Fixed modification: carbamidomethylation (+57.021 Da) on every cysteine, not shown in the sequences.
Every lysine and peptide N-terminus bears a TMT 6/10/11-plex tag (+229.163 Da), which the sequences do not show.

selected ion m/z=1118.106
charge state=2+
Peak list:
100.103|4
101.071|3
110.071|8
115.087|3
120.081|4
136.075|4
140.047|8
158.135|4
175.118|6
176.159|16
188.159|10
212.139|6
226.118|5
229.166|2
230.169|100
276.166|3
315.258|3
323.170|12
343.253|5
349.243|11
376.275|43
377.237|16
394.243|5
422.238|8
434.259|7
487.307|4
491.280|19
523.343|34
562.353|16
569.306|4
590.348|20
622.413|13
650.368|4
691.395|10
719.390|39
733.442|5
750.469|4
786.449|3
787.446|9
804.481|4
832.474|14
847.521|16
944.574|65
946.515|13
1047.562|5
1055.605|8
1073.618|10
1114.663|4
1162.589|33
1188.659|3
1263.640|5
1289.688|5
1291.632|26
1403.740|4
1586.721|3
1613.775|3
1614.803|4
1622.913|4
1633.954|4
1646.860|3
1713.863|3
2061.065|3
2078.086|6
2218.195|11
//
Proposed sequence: FGGVELNTDEPPQVFK
Certainty: very strong
Modified residues: only the fixed ones | Bonds covered: 15 of 15 | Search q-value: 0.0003 | Protein: Ubiquitin carboxyl-terminal hydrolase (NEMVEDRAFT_v1g189407, A7SFZ8) | Residues: 15-30 | Precursor neutral mass: 2234.197 Da | Residues whose order the peaks leave open: none
Ions assigned:
101.071  Q immonium
120.081  F immonium
226.118  internal PQ
230.169  whole tag
323.170  internal PPQ
349.243  a1
376.275  y1
377.237  b1
422.238  internal PPQV
434.259  b2
491.280  b3
523.343  y2
562.353  a4
569.306  internal PPQVF
590.348  b4
622.413  y3
691.395  a5
719.390  b5
733.442  y4-NH3
750.469  y4
804.481  a6
832.474  b6
847.521  y5
944.574  y6
946.515  b7
1047.562  b8
1055.605  y7-H2O
1073.618  y7
1162.589  b9
1263.640  a10
1289.688  y9
1291.632  b10
1403.740  y10

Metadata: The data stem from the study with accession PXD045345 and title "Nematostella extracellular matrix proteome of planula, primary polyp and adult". The sample comes from Nematostella vectensis. Sample details: material: decellularized mesoglea (extracellular matrix). The protease here was trypsin. MS used: Q Exactive.